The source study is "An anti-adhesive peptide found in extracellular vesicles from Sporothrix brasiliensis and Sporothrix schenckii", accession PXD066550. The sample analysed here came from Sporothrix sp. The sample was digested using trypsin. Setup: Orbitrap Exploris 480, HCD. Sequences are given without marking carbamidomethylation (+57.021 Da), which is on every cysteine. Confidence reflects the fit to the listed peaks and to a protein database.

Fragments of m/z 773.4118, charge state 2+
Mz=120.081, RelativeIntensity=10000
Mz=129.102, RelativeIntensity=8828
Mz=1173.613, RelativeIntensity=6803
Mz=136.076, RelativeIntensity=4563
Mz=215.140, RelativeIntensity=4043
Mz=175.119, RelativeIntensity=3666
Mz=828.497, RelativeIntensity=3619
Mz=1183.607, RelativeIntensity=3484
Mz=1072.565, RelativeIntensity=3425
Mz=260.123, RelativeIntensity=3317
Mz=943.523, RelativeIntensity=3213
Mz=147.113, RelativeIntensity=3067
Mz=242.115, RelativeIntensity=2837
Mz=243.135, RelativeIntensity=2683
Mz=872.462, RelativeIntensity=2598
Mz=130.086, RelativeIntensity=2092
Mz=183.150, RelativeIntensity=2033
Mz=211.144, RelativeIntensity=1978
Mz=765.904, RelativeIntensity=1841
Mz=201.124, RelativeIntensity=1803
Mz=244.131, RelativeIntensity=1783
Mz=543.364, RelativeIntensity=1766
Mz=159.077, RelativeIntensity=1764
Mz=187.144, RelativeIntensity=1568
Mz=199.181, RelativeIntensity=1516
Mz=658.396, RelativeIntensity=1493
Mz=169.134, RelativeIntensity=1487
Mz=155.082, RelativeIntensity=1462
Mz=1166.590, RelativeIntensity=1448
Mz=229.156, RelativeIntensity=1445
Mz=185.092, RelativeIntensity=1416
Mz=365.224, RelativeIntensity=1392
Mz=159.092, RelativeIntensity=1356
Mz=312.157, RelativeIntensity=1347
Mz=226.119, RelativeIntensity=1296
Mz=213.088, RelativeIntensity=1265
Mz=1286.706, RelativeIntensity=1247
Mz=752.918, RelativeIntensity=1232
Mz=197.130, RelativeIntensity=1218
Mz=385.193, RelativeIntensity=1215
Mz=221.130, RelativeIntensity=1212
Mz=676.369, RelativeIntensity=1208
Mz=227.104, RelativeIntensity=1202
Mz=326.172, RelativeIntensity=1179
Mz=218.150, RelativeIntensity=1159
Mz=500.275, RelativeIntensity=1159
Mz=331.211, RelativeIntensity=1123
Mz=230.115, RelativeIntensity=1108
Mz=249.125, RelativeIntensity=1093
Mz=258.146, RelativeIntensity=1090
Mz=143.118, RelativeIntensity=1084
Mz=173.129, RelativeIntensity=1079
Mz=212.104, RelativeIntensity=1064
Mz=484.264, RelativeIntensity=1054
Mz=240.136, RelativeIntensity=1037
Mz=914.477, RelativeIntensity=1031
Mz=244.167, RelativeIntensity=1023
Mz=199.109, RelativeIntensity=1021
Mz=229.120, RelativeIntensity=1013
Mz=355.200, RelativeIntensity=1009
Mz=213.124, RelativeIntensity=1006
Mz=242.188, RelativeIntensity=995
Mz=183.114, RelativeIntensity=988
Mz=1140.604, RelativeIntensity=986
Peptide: TGTLTEDGLDVLGVR
Posterior probability: 99%
Modified residues: none
Chemical formula: C65H112N18O25
Calculated monoisotopic mass: 1544.8046 Da
Mass error: +2.9 ppm
Explained intensity: 27%
Backbone bonds with an ion: 10 of 14
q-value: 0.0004
From protein: Cation-transporting ATPase (SEUCBS140593_001458, A0ABP0AYC7)
Observed mass: 1544.809 Da
Fragment assignments: b2 (159.077), y1 (175.119), b3-H2O (242.115), b3 (260.123), y3 (331.211), b4-H2O (355.200), y5 (543.364), y6 (658.396), y8 (828.497), y9 (943.523), y10 (1072.565), y11 (1173.613), y12 (1286.706)